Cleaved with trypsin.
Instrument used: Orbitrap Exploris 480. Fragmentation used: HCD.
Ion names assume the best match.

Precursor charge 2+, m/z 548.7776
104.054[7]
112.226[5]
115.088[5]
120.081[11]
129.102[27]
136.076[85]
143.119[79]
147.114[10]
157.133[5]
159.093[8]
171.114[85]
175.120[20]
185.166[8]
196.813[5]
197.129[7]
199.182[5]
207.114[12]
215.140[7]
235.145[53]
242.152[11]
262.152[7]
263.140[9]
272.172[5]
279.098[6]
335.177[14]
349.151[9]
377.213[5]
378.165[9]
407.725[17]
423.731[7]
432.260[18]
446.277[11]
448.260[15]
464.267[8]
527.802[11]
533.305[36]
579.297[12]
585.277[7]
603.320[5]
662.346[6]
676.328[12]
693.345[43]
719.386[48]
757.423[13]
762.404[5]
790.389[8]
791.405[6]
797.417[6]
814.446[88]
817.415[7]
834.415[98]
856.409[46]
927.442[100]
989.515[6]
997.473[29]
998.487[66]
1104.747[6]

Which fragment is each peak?
y(1) +R (175.120), y(2) +S (262.152), y(4) +GL (432.260), y(5) +T (533.305), y(6) +W (719.386), y(7) +D (834.415), y(8) +Y (997.473), b(2) +VY (263.140), b(3) +D (378.165), a(2) (235.145), immonium Y (136.076), immonium W (159.093)

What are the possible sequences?
VYDWTGLSR
Confidence in the match: 99%
Also possible: nothing close